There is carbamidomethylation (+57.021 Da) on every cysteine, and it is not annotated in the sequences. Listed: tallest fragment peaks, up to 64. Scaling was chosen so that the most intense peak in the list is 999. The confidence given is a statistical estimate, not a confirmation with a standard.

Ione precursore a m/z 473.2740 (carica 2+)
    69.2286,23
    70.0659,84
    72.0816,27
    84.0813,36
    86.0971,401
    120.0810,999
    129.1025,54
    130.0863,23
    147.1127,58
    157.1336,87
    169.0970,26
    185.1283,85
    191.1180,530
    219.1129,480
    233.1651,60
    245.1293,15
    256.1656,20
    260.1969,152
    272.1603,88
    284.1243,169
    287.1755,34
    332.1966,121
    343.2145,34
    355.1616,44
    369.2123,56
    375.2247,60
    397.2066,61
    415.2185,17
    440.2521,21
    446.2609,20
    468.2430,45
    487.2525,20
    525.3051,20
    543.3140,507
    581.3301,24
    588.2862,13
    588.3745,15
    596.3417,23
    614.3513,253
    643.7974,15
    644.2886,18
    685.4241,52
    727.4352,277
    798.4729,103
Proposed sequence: FALAPADLK
How sure: 0.99
Modifications: none | Molecular formula: C45H72N10O12 | Monoisotopic mass: 944.5331 Da | Share of listed intensity explained: 91% | Cleavages seen: 8 of 8 | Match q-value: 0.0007 | Measured neutral mass: 944.533 Da
Peaks accounted for: 70.0659 = Imm-P; 84.0813 = Imm-K-NH3; 86.0971 = Imm-L/I; 120.0810 = Imm-F; 129.1025 = y1-H2O; 130.0863 = y1-NH3; 147.1127 = y1; 157.1336 = int AL-CO; 169.0970 = int AP; 185.1283 = int AL; 191.1180 = a2; 219.1129 = b2; 256.1656 = int ALA; 260.1969 = y2; 272.1603 = y5²⁺; 284.1243 = int PAD; 332.1966 = b3; 355.1616 = int APAD; 375.2247 = y3; 397.2066 = int PADL; 446.2609 = y4; 525.3051 = y5-H2O; 543.3140 = y5; 596.3417 = y6-H2O; 614.3513 = y6; 727.4352 = y7; 798.4729 = y8

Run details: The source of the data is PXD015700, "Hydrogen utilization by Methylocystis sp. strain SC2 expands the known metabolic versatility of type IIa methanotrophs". Biological source: Methylocystis hydrogenophila. The study tests whether the type IIa methanotroph Methylocystis sp. strain SC2 can use hydrogen together with methane to raise biomass and protein yield. Cultures were grown at different CH4/O2 ratios with or without added H2, and their proteomes were compared by label-free proteomics. Proteins were proteolysed with trypsin. Measured on Q Exactive.